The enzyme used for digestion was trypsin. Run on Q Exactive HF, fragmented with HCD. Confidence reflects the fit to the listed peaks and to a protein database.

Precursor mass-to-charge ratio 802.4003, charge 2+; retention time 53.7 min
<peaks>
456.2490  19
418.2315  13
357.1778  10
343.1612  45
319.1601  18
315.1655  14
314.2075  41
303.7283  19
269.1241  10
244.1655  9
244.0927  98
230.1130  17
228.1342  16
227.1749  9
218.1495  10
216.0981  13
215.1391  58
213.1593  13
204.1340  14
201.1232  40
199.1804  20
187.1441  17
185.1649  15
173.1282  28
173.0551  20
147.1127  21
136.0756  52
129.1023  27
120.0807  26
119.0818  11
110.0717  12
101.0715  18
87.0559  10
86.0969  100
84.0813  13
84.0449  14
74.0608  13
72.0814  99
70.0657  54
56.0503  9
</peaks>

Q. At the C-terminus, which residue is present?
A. Lysine, K.

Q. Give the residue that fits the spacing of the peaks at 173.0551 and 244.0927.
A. A difference of 71.0376 is observed; it matches alanine (A), residue mass 71.0371.

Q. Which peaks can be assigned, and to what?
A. 147.1127 (y1), 204.1340 (y2), 319.1601 (y3), 418.2315 (y4), 173.0551 (b2), 244.0927 (b3), 343.1612 (b4), 456.2490 (b5), 129.1023 (y1-H2O), 216.0981 (a3), 315.1655 (a4), 185.1649 (internal VL-CO), 213.1593 (internal VL), 228.1342 (internal GAV), 72.0814 (imm(V)), 84.0813 (imm(K-NH3)), 86.0969 (imm(L/I)), 87.0559 (imm(N))

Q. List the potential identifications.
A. DGAVLVDVGM[+15.9949]NVVDGK [0.99]

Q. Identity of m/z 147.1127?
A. The ion y1 accounts for m/z 147.1127: the last residue (K), charge 1+.

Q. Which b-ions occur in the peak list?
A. b2, b3, b4 and b5.